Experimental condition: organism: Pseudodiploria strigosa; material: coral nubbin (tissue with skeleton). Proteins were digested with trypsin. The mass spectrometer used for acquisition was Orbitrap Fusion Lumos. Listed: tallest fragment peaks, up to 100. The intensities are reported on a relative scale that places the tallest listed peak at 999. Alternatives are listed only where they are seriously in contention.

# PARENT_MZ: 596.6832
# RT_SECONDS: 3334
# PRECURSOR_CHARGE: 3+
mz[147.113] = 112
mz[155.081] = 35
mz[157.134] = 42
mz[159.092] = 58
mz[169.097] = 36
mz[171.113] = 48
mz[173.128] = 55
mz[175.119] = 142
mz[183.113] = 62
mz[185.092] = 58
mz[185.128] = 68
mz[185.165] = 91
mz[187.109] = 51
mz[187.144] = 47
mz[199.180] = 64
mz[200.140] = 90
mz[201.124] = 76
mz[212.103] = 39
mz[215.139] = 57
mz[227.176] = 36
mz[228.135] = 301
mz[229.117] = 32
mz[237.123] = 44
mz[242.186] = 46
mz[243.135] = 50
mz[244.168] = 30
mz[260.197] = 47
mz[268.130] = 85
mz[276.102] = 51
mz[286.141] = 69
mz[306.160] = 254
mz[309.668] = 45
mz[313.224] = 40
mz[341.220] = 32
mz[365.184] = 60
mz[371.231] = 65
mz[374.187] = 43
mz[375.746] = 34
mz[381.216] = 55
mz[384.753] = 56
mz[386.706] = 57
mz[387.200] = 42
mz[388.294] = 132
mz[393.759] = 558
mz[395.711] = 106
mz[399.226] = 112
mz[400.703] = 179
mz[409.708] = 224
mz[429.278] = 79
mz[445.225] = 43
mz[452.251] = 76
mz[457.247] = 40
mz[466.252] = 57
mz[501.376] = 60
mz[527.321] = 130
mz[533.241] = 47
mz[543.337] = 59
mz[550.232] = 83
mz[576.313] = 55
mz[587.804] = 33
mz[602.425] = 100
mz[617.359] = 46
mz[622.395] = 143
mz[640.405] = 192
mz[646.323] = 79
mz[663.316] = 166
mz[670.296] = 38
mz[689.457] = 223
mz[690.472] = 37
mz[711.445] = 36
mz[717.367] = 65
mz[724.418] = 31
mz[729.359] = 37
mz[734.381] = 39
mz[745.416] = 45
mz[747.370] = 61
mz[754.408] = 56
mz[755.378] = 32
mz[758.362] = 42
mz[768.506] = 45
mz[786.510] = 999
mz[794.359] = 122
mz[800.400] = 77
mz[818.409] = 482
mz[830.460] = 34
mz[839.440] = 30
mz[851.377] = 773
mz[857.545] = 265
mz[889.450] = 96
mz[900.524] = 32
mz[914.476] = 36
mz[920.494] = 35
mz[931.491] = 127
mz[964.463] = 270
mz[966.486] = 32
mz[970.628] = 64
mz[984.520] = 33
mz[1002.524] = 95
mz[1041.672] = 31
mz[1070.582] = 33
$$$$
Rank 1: M(ox)QKEITALAPSTIKIK
Probability: 50%
Next best: M(ox)QKEITALAPSTLKIK - 50%
I/L variants: identical fragment masses.
Fragment matches (first sequence): [(147.113, "y1+"), (260.197, "y2+"), (388.294, "y3+"), (501.376, "y4+"), (602.425, "y5+"), (689.457, "y6+"), (786.510, "y7+"), (393.759, "y7++"), (857.545, "y8+"), (429.278, "y8++"), (970.628, "y9+"), (1041.672, "y10+"), (276.102, "b2+"), (533.241, "b4+"), (646.323, "b5+"), (747.370, "b6+"), (374.187, "b6++"), (818.409, "b7+"), (409.708, "b7++"), (931.491, "b8+"), (466.252, "b8++"), (1002.524, "b9+"), (242.186, "y2-H2O+"), (768.506, "y7-H2O+"), (384.753, "y7-H2O++"), (212.103, "b2-CH4SO+"), (729.359, "b6-H2O+"), (365.184, "b6-H2O++"), (754.408, "b7-CH4SO+"), (800.400, "b7-H2O+"), (400.703, "b7-H2O++"), (914.476, "b8-NH3+"), (457.247, "b8-H2O++"), (984.520, "b9-H2O+"), (157.134, "internal-AL-CO"), (169.097, "internal-AP"), (185.092, "internal-PS"), (185.128, "internal-AL"), (187.144, "internal-IT-CO"), (215.139, "internal-IT"), (243.135, "internal-EI"), (268.130, "internal-PST-H2O"), (286.141, "internal-PST"), (371.231, "internal-KEI"), (399.226, "internal-PSTI"), (527.321, "internal-PSTIK"), (640.405, "internal-PSTIKI")]